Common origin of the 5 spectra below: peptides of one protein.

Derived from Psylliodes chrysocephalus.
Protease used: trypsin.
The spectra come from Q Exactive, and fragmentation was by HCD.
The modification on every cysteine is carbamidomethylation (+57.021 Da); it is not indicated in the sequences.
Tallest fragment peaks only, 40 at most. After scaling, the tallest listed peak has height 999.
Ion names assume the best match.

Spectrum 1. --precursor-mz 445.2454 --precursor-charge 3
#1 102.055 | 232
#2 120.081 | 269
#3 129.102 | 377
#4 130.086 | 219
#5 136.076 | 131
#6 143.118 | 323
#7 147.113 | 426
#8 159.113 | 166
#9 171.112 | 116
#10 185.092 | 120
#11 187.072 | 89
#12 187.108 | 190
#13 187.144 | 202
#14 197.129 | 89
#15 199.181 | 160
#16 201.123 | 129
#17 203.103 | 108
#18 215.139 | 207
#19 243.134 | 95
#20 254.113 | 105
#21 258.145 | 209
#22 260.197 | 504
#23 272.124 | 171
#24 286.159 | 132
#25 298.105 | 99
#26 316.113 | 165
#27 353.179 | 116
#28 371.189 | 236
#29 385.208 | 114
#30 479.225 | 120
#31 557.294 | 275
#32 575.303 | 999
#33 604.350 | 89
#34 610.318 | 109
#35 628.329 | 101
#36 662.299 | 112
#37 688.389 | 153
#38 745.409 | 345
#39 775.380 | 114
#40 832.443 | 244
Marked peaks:
147.113 → y1 +K
260.197 → y2 +L
575.303 → y5 +EGE
688.389 → y6 +L
745.409 → y7 +G
832.443 → y8 +S
187.108 → b2 +VS
129.102 → y1-H2O
130.086 → y1-NH3
557.294 → y5-H2O
371.189 → b4-H2O
628.329 → b7-H2O
159.113 → a2
143.118 → GL-CO internal
171.112 → GL internal
185.092 → TT-H2O internal
187.072 → EG internal
187.144 → TL-CO internal
197.129 → TL-H2O internal
201.123 → LS internal
203.103 → TT internal
215.139 → TL internal
243.134 → LE internal
258.145 → LSG internal
298.105 → EGE-H2O internal
316.113 → EGE internal
102.055 → E immonium
Candidate: VSTTLSGLEGELK - 99%

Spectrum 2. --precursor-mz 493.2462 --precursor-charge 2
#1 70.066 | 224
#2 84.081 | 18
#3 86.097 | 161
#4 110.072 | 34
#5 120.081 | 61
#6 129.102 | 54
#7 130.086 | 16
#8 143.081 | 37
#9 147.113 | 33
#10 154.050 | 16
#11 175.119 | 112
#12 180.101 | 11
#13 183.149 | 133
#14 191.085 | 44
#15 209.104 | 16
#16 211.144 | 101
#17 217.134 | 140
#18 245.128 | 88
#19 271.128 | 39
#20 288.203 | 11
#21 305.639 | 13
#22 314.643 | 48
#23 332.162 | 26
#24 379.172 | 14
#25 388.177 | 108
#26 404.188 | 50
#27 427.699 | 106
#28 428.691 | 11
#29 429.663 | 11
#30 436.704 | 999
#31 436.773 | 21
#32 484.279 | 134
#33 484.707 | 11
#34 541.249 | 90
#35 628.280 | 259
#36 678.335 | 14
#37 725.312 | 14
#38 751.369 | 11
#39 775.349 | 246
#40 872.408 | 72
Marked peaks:
175.119 → y1 +R
404.188 → y3 +ND
541.249 → y4 +H
271.128 → y4++
628.280 → y5 +S
314.643 → y5++
775.349 → y6 +F
388.177 → y6++
872.408 → y7 +P
436.704 → y7++
211.144 → b2 +LP
305.639 → y5-H2O++
379.172 → y6-H2O++
427.699 → y7-H2O++
678.335 → b6-H2O
183.149 → a2
217.134 → PF-CO internal
245.128 → PF internal
332.162 → PFS internal
70.066 → P immonium
86.097 → L/I immonium
110.072 → H immonium
120.081 → F immonium
Candidate: LPFSHNDR - 99%

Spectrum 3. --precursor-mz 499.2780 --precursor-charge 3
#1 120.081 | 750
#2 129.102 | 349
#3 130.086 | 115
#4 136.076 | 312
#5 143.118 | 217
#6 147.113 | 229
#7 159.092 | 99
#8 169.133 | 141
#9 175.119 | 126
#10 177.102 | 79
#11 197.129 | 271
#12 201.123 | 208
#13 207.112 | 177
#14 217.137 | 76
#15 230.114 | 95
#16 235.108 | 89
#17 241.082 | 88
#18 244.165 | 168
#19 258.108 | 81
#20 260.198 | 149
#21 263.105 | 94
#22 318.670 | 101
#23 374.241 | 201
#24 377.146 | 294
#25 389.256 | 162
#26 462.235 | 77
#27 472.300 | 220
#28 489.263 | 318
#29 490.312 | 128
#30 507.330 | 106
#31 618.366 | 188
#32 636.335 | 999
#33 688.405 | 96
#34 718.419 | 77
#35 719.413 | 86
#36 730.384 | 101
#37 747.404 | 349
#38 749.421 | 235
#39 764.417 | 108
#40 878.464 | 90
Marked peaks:
147.113 → y1 +K
260.198 → y2 +L
374.241 → y3 +N
489.263 → y4 +D
636.335 → y5 +F
318.670 → y5++
749.421 → y6 +I
878.464 → y7 +E
389.256 → b3 +KFL
618.366 → b5 +TQ
747.404 → b6 +E
129.102 → y1-H2O
130.086 → y1-NH3
472.300 → b4-H2O
730.384 → b6-NH3
719.413 → a6
230.114 → TQ internal
235.108 → FD-CO internal
258.108 → QE internal
263.105 → FD internal
377.146 → FDN internal
120.081 → F immonium
Candidate: KFLTQEIFDNLK - 99%

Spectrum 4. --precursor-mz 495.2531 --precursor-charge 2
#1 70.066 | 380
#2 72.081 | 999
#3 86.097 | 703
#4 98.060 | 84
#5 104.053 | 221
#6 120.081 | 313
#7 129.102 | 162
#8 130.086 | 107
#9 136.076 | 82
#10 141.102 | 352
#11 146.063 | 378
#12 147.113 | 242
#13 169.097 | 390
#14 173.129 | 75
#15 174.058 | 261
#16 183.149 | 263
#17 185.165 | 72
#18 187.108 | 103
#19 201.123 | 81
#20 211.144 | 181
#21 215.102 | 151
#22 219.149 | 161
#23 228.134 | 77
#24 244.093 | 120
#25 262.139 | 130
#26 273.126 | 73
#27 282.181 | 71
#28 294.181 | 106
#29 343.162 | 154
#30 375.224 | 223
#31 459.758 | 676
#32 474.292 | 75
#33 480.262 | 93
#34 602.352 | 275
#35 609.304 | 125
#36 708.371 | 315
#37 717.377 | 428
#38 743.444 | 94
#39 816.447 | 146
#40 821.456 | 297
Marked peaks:
147.113 → y1 +K
262.139 → y2 +D
375.224 → y3 +L
474.292 → y4 +V
602.352 → y6 +GA
717.377 → y7 +D
816.447 → y8 +V
174.058 → b1 +[+42.0106]-M
273.126 → b2 +V
129.102 → y1-H2O
130.086 → y1-NH3
146.063 → a1
187.108 → VD-CO internal
215.102 → VD internal
228.134 → GAV internal
244.093 → DGA internal
343.162 → VDGA internal
72.081 → V immonium
86.097 → L/I immonium
104.053 → M immonium
Candidate: [+42.0106]-MVDGAVLDK - 99%

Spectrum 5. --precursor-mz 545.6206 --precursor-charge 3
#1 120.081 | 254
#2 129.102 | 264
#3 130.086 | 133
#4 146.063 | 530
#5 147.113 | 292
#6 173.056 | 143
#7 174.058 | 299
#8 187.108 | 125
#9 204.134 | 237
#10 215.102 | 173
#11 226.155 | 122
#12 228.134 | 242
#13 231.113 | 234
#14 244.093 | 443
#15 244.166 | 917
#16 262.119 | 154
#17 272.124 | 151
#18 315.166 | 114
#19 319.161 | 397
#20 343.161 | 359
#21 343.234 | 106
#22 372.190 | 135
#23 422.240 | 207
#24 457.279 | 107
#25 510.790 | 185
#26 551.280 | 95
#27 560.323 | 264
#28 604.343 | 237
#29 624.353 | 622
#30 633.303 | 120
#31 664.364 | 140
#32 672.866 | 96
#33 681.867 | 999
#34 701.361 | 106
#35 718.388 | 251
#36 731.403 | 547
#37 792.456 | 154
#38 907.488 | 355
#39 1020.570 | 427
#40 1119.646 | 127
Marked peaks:
147.113 → y1 +K
422.240 → y4 +AGF
551.280 → y5 +E
664.364 → y6 +L
792.456 → y7 +K
907.488 → y8 +D
1020.570 → y9 +L
510.790 → y9++
1119.646 → y10 +V
560.323 → y10++
624.353 → y12++ +GA
681.867 → y13++ +D
731.403 → y14++ +V
174.058 → b1 +[+42.0106]-M
129.102 → y1-H2O
130.086 → y1-NH3
672.866 → y13-H2O++
146.063 → a1
173.056 → DG internal
187.108 → VD-CO internal
215.102 → VD internal
228.134 → GAV internal
244.093 → DGA internal
272.124 → VDG internal
343.161 → VDGA internal
120.081 → F immonium
Candidate: [+42.0106]-MVDGAVLDKLEAGFK - 98%

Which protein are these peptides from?
arginine kinase (PSYICH_LOCUS4145, A0A9P0CNS8).

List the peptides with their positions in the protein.
MVDGAVLDK (1-9), MVDGAVLDKLEAGFK (1-15), KFLTQEIFDNLK (28-39), VSTTLSGLEGELK (152-164), LPFSHNDR (257-264).

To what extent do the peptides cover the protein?
Of the 356 residues in the protein, the peptides cover 48, or 13%.